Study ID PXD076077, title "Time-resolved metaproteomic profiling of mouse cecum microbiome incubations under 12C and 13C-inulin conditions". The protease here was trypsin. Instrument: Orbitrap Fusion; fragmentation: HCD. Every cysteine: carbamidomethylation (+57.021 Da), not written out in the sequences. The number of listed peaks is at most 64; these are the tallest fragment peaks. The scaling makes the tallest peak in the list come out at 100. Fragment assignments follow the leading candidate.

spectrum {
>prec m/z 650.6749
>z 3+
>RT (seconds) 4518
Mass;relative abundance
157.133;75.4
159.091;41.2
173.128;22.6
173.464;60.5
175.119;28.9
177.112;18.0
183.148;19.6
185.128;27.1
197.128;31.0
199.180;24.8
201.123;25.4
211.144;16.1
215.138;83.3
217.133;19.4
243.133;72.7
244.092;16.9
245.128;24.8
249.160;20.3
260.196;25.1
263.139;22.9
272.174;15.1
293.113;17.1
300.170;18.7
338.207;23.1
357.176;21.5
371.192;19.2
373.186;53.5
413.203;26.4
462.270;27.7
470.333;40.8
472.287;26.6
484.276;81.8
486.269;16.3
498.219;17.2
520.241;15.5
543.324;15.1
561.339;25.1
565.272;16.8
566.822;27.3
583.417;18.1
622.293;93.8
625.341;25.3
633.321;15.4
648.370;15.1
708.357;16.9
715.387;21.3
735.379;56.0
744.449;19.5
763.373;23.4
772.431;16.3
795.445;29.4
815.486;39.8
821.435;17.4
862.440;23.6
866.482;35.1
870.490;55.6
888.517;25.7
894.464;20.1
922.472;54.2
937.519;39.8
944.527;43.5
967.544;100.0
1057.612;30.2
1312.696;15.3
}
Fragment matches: y2 (260.20), y4 (470.33), y5 (583.42), y8 (870.49), y9 (967.54), y9^2+ (484.28), b2 (243.13), b3-H2O (338.21), a2 (215.14), internal PGDDI (498.22)
Suggested sequence: ELLSTYEFPGDDIPIIK
Confidence in the match: 90%
Not ruled out: none
PTMs: none
Elemental formula: C91H140N18O29
Monoisotopic mass: 1949.0034 Da
Precursor mass error: -0.3 ppm
Intensity explained: 25%
Backbone bonds with an ion: 6 of 16
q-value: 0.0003
Observed mass: 1949.003 Da
Residues whose order the peaks leave open: E1-L2, L3-F8, G10-D12, P14-I15, I16-K17